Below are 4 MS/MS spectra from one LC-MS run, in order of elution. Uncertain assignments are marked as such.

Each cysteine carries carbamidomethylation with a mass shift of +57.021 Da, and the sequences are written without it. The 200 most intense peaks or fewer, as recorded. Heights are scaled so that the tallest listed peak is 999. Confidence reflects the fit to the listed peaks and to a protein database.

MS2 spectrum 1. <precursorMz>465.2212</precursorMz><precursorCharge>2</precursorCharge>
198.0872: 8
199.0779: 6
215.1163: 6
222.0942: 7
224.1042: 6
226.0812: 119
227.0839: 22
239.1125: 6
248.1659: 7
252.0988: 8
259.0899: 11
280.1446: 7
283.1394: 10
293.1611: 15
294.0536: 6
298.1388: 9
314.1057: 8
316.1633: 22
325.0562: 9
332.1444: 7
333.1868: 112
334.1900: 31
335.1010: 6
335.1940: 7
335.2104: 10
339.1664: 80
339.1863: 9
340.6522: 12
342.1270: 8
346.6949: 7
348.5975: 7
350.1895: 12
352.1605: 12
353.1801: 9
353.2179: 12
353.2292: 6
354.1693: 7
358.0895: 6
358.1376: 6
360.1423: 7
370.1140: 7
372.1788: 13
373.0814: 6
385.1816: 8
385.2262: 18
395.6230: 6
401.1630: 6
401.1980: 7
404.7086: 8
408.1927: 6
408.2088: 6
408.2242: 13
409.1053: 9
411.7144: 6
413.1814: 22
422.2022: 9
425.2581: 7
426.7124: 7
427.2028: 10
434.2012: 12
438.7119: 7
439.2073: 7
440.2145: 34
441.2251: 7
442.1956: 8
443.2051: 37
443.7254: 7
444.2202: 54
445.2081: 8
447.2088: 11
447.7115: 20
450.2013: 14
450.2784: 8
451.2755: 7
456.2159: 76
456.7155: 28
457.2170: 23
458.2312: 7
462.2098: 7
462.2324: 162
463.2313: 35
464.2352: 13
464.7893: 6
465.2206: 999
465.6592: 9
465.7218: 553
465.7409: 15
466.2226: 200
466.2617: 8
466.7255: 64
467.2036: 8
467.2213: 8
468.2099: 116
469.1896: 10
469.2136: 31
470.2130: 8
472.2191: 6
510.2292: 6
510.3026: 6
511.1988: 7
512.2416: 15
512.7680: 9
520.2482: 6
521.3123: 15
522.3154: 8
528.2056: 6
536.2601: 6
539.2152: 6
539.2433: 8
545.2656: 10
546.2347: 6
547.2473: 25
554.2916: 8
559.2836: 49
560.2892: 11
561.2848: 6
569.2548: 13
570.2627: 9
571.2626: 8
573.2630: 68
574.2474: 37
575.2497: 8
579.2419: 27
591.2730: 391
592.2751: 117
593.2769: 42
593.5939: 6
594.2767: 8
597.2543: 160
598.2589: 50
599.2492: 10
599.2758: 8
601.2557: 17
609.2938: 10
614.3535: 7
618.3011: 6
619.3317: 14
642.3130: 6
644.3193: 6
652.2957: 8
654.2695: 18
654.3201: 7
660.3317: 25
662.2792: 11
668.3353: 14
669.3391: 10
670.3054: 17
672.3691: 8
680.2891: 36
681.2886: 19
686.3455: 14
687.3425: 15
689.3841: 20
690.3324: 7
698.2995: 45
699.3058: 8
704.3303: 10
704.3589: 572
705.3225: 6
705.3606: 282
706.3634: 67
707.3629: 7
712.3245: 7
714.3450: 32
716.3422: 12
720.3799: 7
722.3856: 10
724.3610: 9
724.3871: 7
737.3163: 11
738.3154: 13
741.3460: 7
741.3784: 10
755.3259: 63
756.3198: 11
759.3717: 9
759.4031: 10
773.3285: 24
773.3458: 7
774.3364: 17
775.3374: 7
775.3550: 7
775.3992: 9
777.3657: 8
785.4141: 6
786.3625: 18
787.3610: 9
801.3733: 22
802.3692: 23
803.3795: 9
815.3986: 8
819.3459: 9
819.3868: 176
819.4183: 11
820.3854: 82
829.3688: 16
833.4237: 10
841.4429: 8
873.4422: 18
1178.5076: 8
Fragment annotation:
a2	198.09
y2-NH3	215.12
b2	226.08
b2 iso1	227.08
y3-NH3	316.16
y3	333.19
y3 iso1	334.19
y3 iso2	335.19
b3	339.17
EET-H2O internal	342.13
EET internal	360.14
LEE internal	372.18
a4	440.21
y4-H2O	444.22
y4-NH3	445.21
b4-H2O	450.20
prec-H2O²⁺	456.22
prec-H2O²⁺ iso1	456.72
prec-H2O²⁺ iso2	457.22
y4	462.23
y4 iso1	463.23
y4 iso2	464.24
prec²⁺	465.22
prec²⁺ iso1	465.72
prec²⁺ iso2	466.22
prec²⁺ iso3	466.73
b4	468.21
D[-18.0106]LEE internal	469.19
b4 iso1	469.21
b4 iso2	470.21
a5	569.25
a5 iso1	570.26
y5-H2O	573.26
y5-NH3	574.25
y5-NH3 iso1	575.25
b5-H2O	579.24
y5	591.27
y5 iso1	592.28
y5 iso2	593.28
y5 iso3	594.28
b5	597.25
b5 iso1	598.26
a6	670.31
b6-H2O	680.29
b6-H2O iso1	681.29
y6-H2O	686.35
b6	698.30
b6 iso1	699.31
y6	704.36
y6 iso1	705.36
y6 iso2	706.36
y6 iso3	707.36
b7-H2O	737.32
b7	755.33
y7	801.37
Call: QD[-18.0106]LEETGR
ID confidence: 0.60
Competing matches: something else - 0.40

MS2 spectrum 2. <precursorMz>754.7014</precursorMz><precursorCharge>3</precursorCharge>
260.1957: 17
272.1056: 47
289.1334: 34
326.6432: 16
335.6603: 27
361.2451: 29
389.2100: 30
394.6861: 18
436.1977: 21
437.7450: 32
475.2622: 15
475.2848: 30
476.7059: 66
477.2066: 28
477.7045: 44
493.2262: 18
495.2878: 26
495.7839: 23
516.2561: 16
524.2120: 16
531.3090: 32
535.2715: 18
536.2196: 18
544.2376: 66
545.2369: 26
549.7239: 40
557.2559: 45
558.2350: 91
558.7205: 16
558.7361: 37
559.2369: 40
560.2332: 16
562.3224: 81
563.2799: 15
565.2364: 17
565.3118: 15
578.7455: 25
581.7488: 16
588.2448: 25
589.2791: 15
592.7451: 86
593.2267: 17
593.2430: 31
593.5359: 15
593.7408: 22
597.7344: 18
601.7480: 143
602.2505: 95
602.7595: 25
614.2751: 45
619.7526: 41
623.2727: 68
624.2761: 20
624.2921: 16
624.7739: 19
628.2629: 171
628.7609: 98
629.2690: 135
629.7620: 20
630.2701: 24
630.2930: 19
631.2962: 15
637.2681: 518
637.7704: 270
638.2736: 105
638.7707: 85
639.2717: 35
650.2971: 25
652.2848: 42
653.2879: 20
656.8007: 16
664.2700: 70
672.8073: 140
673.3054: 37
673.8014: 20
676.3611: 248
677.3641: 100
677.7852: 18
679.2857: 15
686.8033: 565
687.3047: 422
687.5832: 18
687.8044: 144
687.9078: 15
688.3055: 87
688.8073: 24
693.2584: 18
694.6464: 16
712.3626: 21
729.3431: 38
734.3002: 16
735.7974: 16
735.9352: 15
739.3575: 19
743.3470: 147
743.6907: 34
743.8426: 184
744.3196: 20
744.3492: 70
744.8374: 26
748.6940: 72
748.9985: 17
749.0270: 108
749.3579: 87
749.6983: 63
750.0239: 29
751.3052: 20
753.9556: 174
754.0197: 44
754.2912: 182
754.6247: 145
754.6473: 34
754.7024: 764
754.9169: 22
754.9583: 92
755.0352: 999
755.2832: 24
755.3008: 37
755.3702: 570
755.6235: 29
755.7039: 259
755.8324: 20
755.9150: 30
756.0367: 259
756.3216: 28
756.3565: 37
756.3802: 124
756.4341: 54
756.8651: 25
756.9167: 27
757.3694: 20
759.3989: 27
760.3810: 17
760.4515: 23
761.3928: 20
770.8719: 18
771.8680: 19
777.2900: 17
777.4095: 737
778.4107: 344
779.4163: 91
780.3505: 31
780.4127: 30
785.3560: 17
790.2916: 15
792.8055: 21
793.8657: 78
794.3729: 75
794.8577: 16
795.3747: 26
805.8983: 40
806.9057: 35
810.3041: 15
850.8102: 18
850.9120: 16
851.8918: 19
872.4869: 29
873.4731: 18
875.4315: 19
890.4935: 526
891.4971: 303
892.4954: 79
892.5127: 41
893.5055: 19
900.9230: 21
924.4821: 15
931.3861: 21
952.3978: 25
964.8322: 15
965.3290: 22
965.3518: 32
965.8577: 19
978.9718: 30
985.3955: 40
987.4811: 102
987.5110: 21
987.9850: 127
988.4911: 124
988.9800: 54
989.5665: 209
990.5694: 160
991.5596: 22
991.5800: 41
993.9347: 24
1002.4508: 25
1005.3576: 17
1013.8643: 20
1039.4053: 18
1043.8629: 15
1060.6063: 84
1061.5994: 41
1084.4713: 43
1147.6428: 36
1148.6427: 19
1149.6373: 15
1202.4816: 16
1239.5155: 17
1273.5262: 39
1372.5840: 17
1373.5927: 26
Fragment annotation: nothing assigned
Call: no reliable match

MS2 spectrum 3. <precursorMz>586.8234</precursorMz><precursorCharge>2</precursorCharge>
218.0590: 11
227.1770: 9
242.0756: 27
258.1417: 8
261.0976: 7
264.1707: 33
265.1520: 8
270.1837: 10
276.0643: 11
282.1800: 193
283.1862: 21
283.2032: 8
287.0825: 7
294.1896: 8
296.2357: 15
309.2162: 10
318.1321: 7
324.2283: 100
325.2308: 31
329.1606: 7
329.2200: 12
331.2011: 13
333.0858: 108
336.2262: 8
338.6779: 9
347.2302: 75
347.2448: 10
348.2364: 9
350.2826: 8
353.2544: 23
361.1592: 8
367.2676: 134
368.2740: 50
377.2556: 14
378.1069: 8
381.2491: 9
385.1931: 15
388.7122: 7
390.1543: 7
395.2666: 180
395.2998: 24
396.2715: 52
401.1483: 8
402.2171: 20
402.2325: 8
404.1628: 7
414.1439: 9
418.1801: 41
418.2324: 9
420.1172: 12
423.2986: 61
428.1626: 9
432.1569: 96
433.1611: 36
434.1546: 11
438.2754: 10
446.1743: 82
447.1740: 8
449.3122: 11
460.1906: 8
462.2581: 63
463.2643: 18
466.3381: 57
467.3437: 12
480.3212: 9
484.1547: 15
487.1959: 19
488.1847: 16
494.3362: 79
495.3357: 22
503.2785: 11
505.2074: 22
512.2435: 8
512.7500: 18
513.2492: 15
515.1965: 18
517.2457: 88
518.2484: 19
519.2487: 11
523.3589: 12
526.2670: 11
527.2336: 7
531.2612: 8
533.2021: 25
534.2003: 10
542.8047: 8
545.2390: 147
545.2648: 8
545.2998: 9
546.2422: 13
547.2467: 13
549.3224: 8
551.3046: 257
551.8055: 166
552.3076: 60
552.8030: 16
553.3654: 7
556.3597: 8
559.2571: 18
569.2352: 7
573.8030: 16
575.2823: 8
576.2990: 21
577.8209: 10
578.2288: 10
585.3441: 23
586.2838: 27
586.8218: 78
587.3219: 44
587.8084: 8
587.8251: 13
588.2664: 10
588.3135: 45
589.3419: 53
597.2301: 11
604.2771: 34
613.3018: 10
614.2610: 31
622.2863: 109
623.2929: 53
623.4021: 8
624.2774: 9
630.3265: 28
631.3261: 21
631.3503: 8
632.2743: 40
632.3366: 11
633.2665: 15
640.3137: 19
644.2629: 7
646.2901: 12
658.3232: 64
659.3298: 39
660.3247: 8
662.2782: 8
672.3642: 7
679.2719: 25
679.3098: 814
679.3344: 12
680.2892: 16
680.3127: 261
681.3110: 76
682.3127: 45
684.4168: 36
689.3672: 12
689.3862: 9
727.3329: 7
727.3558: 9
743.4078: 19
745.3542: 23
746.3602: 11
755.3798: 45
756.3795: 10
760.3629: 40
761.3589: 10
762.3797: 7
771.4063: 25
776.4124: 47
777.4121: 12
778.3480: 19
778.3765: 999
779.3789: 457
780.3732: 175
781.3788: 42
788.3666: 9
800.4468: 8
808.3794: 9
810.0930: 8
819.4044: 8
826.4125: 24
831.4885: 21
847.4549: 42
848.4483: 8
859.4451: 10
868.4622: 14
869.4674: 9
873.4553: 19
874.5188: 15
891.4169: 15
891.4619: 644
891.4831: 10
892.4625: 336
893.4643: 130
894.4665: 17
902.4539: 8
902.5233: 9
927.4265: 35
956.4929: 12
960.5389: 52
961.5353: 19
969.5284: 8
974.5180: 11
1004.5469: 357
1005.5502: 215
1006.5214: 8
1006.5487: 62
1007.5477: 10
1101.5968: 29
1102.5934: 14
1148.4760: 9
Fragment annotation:
GC internal	218.06
LI internal	227.18
b3-H2O	264.17
IVG internal	270.18
CD internal	276.06
b3	282.18
b3 iso1	283.19
PLI internal	324.23
PLI internal iso1	325.23
y3-H2O	329.22
GCD internal	333.09
y3	347.23
y3 iso1	348.24
b4-H2O	377.26
b4	395.27
b4 iso1	396.27
PLIV internal	423.30
VGCD internal	432.16
VGCD internal iso1	433.16
y4	462.26
y4 iso1	463.26
a5	466.34
a5 iso1	467.34
PLIVG internal	480.32
b5	494.34
b5 iso1	495.34
y10²⁺	551.30
y10²⁺ iso1	551.81
y10²⁺ iso2	552.31
prec-H2O²⁺	577.82
prec²⁺	586.82
prec²⁺ iso1	587.32
prec²⁺ iso2	587.83
y5-H2O	604.28
y5	622.29
y5 iso1	623.29
y6-NH3	662.28
y6	679.31
y6 iso1	680.31
y6 iso2	681.31
y6 iso3	682.31
y7-H2O	760.36
y7	778.38
y7 iso1	779.38
b8	826.41
y8-H2O	873.46
y8	891.46
y8 iso1	892.46
y8 iso2	893.46
y8 iso3	894.47
y9	1004.55
y9 iso1	1005.55
y9 iso2	1006.55
y9 iso3	1007.55
y10	1101.60
y10 iso1	1102.59
Call: APLIVGCDVTK
ID confidence: 0.75
Competing matches: something else - 0.25

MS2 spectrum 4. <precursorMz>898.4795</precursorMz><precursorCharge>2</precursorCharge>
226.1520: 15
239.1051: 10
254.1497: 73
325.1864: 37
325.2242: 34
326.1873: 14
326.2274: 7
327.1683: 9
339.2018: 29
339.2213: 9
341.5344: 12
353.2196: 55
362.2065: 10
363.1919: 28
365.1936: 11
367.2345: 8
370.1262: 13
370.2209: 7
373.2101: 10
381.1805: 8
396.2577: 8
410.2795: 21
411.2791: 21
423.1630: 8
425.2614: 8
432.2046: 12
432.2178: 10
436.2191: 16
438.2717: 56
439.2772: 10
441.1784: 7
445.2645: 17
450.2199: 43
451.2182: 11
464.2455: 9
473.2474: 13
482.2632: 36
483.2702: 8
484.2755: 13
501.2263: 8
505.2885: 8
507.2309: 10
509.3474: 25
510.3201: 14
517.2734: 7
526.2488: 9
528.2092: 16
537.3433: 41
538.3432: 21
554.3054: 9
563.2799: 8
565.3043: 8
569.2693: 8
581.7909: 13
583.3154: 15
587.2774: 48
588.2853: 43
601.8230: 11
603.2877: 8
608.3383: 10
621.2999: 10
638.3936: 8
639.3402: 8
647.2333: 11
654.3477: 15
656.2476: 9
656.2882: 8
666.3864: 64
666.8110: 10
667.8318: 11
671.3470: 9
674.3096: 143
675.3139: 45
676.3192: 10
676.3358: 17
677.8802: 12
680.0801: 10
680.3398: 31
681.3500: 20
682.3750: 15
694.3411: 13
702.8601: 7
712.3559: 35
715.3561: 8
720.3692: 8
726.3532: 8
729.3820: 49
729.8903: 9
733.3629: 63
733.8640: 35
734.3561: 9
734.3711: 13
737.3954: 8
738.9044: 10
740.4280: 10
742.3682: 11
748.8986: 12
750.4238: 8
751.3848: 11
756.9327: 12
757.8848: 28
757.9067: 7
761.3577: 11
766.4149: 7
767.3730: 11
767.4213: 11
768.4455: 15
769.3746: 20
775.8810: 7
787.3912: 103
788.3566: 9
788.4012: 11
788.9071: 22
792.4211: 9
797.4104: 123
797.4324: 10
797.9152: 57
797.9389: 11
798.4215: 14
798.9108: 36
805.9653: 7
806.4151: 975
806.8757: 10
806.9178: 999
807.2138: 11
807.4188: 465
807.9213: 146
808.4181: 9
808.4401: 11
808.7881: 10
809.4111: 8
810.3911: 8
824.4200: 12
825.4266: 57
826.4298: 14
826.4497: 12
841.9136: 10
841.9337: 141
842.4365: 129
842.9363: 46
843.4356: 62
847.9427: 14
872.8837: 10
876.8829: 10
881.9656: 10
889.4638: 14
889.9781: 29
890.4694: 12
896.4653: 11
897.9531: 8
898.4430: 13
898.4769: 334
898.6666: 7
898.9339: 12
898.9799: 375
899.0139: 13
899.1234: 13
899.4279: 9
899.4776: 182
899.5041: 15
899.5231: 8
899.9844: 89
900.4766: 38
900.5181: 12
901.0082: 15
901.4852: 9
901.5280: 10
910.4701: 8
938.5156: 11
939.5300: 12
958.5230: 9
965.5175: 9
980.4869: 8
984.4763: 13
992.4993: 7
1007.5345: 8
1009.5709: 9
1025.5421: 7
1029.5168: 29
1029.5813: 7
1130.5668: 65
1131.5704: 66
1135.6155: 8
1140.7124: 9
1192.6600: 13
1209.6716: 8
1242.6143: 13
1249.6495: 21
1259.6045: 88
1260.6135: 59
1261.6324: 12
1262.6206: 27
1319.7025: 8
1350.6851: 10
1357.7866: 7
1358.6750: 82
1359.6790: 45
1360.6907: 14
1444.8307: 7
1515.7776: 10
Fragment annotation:
PGV internal	254.15
APGV internal	325.19
APGV internal iso1	326.19
b4	339.20
PGVV internal	353.22
y3	363.19
y4-H2O	432.20
b5	438.27
b5 iso1	439.28
y4	450.22
PGVVE internal	482.26
PGVVE internal iso1	483.27
a6	509.35
b6	537.34
b6 iso1	538.34
y5-H2O	569.27
y5	587.28
y11-H2O²⁺	621.30
y6-H2O	656.29
b7	666.39
y6	674.31
y6 iso1	675.31
y6 iso2	676.32
y13-H2O²⁺	720.37
y13²⁺	729.38
y13²⁺ iso1	729.89
y14²⁺	757.88
b8	767.42
y7-H2O	769.37
y7	787.39
y7 iso1	788.40
y15-H2O²⁺	797.41
y15-H2O²⁺ iso1	797.92
y15-H2O²⁺ iso2	798.42
y15²⁺	806.42
y15²⁺ iso1	806.92
y15²⁺ iso2	807.42
y15²⁺ iso3	807.92
b16²⁺	825.43
y16²⁺	841.93
y16²⁺ iso1	842.44
y16²⁺ iso2	842.94
y16²⁺ iso3	843.44
prec-H2O²⁺	889.46
b9	896.47
prec²⁺	898.48
prec²⁺ iso1	898.98
b10	1009.57
y9	1029.52
y10	1130.57
y10 iso1	1131.57
b12	1209.67
y11	1259.60
y11 iso1	1260.61
y12	1358.68
y12 iso1	1359.68
y12 iso2	1360.69
Call: IAPGVVETELLSHSTDK
ID confidence: 0.99
Competing matches: none found
Mods: none
Formula: C78H130N20O28

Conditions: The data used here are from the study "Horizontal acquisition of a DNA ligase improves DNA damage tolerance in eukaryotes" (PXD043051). Sample origin: Adineta vaga. Sample details: material: whole animal soluble protein extract. Protein cleavage by trypsin. The instrument used was timsTOF Pro.